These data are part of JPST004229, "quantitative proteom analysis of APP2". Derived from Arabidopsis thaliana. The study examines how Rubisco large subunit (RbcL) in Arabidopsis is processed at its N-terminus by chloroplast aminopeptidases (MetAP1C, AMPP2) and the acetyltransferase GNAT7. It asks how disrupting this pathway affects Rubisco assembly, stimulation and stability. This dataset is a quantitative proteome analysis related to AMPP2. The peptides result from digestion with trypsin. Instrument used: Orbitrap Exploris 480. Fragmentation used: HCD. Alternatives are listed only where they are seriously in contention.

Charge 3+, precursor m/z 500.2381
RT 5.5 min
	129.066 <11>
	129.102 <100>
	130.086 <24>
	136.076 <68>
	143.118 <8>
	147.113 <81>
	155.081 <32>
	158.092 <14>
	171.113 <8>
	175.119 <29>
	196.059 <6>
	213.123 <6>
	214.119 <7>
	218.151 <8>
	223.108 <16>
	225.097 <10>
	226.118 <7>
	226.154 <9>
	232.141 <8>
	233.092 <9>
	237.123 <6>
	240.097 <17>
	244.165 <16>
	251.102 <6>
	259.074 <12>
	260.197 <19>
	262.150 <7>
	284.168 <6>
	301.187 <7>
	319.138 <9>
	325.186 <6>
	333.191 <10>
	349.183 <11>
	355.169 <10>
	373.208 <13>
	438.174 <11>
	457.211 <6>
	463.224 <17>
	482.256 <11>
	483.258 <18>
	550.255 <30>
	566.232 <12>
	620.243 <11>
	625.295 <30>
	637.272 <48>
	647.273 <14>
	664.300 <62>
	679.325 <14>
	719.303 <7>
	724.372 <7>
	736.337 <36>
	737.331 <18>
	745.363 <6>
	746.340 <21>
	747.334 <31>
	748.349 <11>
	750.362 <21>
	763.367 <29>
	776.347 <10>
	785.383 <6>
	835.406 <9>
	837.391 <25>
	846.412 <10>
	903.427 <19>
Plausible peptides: {"NADHQAVVNSNSSR": "firm, 99%"}
Monoisotopic mass: 1497.6920 Da; Mass error: +0.3 ppm; Neutral mass: 1497.692 Da; Residues whose order the peaks leave open: N1-H4
Assignments: 664.300 [y6], 637.272 [b6], 736.337 [b7], 550.255 [y5], 175.119 [y1], 763.367 [y7], 746.340 [y7-NH3], 463.224 [y4], 158.092 [a2], 647.273 [y6-NH3], 566.232 [b5], 620.243 [b6-NH3], 438.174 [b4], 349.183 [y3], 835.406 [b8], 319.138 [b6²⁺], 719.303 [b7-NH3], 262.150 [y2], 745.363 [y7-H2O]